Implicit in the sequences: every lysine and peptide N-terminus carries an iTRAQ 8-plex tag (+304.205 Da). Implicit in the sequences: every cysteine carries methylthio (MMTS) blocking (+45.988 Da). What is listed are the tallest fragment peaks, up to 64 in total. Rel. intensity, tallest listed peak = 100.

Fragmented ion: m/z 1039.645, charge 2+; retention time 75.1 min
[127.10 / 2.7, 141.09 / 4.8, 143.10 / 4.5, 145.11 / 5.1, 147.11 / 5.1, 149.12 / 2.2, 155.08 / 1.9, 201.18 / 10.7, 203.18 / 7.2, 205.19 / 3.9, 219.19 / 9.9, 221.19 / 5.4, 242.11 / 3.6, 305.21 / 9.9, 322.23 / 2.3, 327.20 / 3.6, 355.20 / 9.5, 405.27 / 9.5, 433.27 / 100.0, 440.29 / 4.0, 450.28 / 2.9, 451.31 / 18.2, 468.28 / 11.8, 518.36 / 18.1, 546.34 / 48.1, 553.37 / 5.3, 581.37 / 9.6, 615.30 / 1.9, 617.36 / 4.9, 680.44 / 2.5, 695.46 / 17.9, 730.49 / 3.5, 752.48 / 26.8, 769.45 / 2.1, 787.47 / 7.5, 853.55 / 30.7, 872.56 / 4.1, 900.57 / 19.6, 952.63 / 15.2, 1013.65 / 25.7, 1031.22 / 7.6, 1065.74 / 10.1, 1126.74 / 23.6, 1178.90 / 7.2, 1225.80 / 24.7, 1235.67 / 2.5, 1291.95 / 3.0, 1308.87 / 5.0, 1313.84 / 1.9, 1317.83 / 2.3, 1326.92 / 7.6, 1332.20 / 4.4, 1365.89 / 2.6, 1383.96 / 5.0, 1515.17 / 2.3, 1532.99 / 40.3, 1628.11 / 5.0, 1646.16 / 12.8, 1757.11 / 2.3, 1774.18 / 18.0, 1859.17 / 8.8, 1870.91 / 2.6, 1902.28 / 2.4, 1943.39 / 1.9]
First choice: QLPSGLLLVTGPFK
Conf.: high
Modified residues: only the fixed ones
Formula: C84[13C]14H164N22[15N]2O24
Calculated monoisotopic mass: 2077.2761 Da
Share of listed intensity explained: 73%
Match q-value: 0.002
Protein's organism: Vitis vinifera
Neutral mass: 2077.275 Da
Fragment matches:
| m/z | ion |
|---|---|
| 451.31 | y1 |
| 695.46 | y3 |
| 752.48 | y4 |
| 853.55 | y5 |
| 952.63 | y6 |
| 1065.74 | y7 |
| 1178.90 | y8 |
| 1291.95 | y9 |
| 1532.99 | y12 |
| 1646.16 | y13 |
| 433.27 | b1 |
| 546.34 | b2 |
| 730.49 | b4 |
| 787.47 | b5 |
| 900.57 | b6 |
| 1013.65 | b7 |
| 1126.74 | b8 |
| 1225.80 | b9 |
| 1326.92 | b10 |
| 1383.96 | b11 |
| 581.37 | y2-NH3 |
| 769.45 | b5-H2O |
| 1308.87 | b10-H2O |
| 1365.89 | b11-H2O |
| 405.27 | a1 |
| 518.36 | a2 |
| 615.30 | a3 |
| 872.56 | a6 |

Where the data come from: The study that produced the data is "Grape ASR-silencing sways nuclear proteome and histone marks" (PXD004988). Derived from Vitis vinifera. Sample conditions: strain: 41B embryogenic cell line; material: nuclei of embryogenic suspension cells; medium: half-strength MS medium with glycerol, maltose and naphthoxyacetic acid; extract: NaCl fraction (nucleosolic proteins); itraq mix: wild type (4 channels) and VvMSA-RNAi (4 channels). Proteins were subjected to digestion with trypsin. The measurements were made on LTQ Orbitrap Velos. Expect fragment mass errors of up to 0.5 m/z.